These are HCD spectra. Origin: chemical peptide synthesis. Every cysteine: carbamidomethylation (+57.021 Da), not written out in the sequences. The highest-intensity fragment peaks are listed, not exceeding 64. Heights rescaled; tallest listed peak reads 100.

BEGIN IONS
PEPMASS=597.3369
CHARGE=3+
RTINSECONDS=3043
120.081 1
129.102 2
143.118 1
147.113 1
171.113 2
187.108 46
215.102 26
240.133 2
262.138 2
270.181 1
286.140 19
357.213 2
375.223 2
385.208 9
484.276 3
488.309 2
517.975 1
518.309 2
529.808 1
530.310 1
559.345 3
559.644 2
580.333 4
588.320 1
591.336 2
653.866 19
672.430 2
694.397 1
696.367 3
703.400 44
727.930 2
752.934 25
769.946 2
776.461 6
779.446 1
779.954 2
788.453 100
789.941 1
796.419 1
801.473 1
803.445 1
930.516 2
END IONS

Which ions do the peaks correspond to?
120.08 -> imm F; 129.10 -> y1-H2O; 143.12 -> int VA-CO; 147.11 -> y1; 171.11 -> int VA; 187.11 -> a2; 215.10 -> b2; 262.14 -> y2; 270.18 -> int VAV; 286.14 -> b3; 357.21 -> y3-H2O; 375.22 -> y3; 385.21 -> b4; 484.28 -> b5; 488.31 -> y4; 529.81 -> y9^2; 530.31 -> y9^2+i; 559.35 -> y5; 580.33 -> y10^2; 591.34 -> parent-H2O^3; 653.87 -> y11^2; 672.43 -> y6; 694.40 -> y12-H2O^2; 703.40 -> y12^2; 752.93 -> y13^2; 779.45 -> y14-H2O^2; 779.95 -> y14-H2O^2+i; 788.45 -> y14^2; 801.47 -> y7; 930.52 -> y8

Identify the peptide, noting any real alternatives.
DVAVVFTKEELALLDK
Est. probability: 0.99

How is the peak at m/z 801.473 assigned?
The peak at m/z 801.473 is the ion y7, which here means the last 7 residues (ELALLDK), charge 1+.

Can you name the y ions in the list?
y1, y2, y3, y4, y5, y6, y7, y8, y9, y10, y11, y12, y13 and y14.